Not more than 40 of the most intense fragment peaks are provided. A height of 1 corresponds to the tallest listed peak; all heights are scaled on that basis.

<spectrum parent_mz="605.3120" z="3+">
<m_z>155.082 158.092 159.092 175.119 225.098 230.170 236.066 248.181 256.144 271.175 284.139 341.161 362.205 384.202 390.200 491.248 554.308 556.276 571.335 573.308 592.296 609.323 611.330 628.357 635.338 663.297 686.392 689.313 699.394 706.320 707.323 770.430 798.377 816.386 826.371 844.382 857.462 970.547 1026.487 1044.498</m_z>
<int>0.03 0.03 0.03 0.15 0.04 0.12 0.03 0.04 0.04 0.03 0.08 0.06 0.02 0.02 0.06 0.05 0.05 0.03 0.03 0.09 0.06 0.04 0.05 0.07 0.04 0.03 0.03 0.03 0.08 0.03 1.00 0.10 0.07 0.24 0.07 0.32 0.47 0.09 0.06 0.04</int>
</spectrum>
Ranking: {"[TMT6plex]-C[Carbamidomethyl]TTDHISAAGPWLR": "confident"}
Chemical formula: C76[13C]4H125N22[15N]O23S
Monoisotopic mass: 1812.9144 Da
Mass error: -0.1 ppm
Share of listed intensity explained: 88%
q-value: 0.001
Measured neutral mass: 1812.914 Da
Order not shown by the fragments: P11-L13
Fragment matches: 175.119 [y1 +R], 571.335 [y4 +PWL], 628.357 [y5 +G], 699.394 [y6 +A], 770.430 [y7 +A], 857.462 [y8 +S], 970.547 [y9 +I], 554.308 [y10^2+ +H], 390.200 [b1 +[TMT6plex]-C[Carbamidomethyl]], 491.248 [b2 +T], 592.296 [b3 +T], 707.323 [b4 +D], 844.382 [b5 +H], 1044.498 [b7 +IS], 158.092 [y1-17], 271.175 [y2-17], 611.330 [y5-17], 689.313 [b4-18], 826.371 [b5-18], 1026.487 [b7-18], 362.205 [a1], 816.386 [a5], 155.082 [int(GP)], 256.144 [int(PW-28)], 284.139 [int(PW)], 341.161 [int(GPW)], 159.092 [imm. W], 230.170 [cleaved tag]

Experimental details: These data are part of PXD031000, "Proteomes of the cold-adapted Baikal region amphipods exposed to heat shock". Recorded for this sample: organism: Eulimnogammarus cyaneus; material: whole body; mixed conditions: heat shock (24.6 °C, 24 h), control 6 °C before and after exposition, pooled reference. Cleavage enzyme: trypsin. Source instrument: Q Exactive. The software merged each recognised isotope cluster into one peak at charge 1.